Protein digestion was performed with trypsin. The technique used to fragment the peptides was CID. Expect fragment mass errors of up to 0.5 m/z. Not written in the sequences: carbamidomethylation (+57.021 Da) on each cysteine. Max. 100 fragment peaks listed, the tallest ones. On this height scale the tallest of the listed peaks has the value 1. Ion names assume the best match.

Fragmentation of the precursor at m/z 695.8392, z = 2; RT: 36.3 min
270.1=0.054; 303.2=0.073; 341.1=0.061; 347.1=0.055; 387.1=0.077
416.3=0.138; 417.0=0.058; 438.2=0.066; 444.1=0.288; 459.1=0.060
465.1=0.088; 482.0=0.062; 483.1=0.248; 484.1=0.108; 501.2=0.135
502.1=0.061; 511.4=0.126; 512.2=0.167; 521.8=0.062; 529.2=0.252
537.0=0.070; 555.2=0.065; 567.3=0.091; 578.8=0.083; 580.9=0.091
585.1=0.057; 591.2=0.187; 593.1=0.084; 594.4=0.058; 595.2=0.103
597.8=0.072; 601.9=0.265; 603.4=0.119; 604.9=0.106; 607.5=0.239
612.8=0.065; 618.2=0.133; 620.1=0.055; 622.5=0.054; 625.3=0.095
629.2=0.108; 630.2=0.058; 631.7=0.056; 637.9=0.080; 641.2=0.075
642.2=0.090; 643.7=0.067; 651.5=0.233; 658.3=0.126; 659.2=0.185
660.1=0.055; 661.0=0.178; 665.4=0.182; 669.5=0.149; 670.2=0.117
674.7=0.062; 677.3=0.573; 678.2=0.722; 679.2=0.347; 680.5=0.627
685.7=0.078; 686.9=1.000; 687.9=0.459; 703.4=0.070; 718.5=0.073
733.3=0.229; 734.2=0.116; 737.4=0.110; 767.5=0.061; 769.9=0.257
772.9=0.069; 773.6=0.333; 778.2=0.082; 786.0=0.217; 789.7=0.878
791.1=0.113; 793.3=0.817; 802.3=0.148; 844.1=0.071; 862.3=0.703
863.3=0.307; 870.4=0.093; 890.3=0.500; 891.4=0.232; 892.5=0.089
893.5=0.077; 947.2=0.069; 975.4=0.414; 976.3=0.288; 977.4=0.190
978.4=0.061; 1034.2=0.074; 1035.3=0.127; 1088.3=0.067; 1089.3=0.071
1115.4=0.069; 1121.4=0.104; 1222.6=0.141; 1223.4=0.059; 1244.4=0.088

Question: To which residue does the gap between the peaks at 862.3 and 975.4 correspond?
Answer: The spacing comes out at 113.1. That corresponds to leucine or isoleucine (L/I), residue mass 113.1.

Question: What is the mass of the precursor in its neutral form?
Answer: Taking the proton mass 1.00728 off the m/z and then multiplying by 2 gives 1389.664 Da.

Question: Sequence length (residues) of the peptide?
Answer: It has 12 residues.

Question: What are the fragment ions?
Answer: 303.2 is b3; 416.3 is b4; 501.2 is a5; 512.2 is b5-NH3; 529.2 is b5; 601.9 is y10++; 618.2 is y5; 658.3 is b6; 686.9 is precursor-H2O++; 733.3 is y6; 734.2 is y6 iso1; 862.3 is y7; 863.3 is y7 iso1; 870.4 is b8-H2O; 975.4 is y8; 976.3 is y8 iso1; 1115.4 is b10; 1244.4 is b11

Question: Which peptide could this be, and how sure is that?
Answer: STNLLEDDQVEK (secure)

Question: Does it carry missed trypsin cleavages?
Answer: No missed cleavages.

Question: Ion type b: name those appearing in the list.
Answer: b3, b4, b5, b6, b10 and b11.